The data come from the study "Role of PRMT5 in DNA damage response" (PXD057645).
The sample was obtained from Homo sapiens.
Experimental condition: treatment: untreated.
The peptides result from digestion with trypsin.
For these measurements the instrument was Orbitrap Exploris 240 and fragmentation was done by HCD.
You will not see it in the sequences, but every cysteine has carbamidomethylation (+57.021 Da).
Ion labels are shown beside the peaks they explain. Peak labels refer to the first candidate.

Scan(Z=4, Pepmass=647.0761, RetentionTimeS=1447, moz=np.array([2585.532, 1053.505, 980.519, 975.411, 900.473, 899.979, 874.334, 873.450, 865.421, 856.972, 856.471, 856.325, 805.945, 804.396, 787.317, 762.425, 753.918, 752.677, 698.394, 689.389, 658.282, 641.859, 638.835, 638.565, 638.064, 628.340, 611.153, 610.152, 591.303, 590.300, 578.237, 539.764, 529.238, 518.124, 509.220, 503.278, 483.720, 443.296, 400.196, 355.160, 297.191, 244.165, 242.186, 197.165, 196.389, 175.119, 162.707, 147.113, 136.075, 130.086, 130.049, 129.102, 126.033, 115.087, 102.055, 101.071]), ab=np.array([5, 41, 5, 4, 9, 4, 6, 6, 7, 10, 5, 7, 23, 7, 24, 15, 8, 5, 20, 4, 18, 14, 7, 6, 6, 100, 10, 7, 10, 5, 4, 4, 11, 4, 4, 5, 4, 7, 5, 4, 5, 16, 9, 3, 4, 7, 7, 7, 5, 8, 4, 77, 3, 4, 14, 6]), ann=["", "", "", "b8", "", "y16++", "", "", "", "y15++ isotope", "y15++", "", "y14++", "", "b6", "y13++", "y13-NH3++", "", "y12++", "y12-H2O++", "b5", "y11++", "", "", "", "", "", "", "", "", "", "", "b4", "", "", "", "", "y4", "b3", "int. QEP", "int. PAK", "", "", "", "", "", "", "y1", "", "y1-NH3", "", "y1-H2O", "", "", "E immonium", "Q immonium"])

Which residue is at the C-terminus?
Lysine, i.e. K.

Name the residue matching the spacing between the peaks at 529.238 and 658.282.
The interval measures 129.044 and matches glutamate (E), residue mass 129.043.

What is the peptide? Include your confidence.
RNEEEESTSQIERPLSQEPAKK - very strong, 99%

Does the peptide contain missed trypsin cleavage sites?
Total missed: 2 (after R1 and K21).